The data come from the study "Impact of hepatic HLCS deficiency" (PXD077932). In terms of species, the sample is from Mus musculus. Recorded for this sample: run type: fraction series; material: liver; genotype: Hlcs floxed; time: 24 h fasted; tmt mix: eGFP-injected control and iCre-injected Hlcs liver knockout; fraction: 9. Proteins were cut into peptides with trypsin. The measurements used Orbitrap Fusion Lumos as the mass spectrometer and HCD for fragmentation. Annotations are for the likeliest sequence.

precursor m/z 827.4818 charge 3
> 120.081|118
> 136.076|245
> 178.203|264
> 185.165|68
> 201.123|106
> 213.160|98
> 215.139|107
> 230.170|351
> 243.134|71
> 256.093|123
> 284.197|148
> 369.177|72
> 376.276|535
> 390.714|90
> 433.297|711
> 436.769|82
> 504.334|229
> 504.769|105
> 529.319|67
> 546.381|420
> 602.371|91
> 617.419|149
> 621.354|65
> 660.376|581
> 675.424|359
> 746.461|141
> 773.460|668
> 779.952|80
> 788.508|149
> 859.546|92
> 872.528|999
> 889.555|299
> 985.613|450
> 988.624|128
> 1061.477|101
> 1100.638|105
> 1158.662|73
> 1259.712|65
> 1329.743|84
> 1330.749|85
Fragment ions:
| m/z | ion |
|---|---|
| 376.276 | y1 |
| 433.297 | y2 |
| 546.381 | y3 |
| 675.424 | y4 |
| 788.508 | y5 |
| 889.555 | y6 |
| 988.624 | y7 |
| 660.376 | b4 |
| 773.460 | b5 |
| 872.528 | b6 |
| 985.613 | b7 |
| 1100.638 | b8 |
| 1329.743 | b11 |
| 436.769 | y6-NH3(2+) |
| 185.165 | IV-CO internal |
| 201.123 | VT internal |
| 213.160 | IV internal |
| 215.139 | IT internal |
| 243.134 | LE internal |
| 136.076 | Y immonium |
| 230.170 | intact tag |
| 1330.749 | b11+i |
Best match: (+229.16)-TITDIVLN(+0.98)GTAYVTLEIGK(+229.16)
Posterior probability: 0.98
Modifications: a TMT 6/10/11-plex tag on the N-terminus, deamidation on N8 and a TMT 6/10/11-plex tag on K19; Molecular formula: C107[13C]8H192N22[15N]2O35; Calculated mass: 2479.4191 Da; Precursor error: +1.8 ppm; Intensity explained: 76%; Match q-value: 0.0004; Source protein: 2,4-dienoyl-CoA reductase [(3E)-enoyl-CoA-producing], mitochondrial (Decr1, Q9CQ62); Position in protein: 163-181; Observed mass: 2479.424 Da; Order taken from the database: T1-D4, G9-A11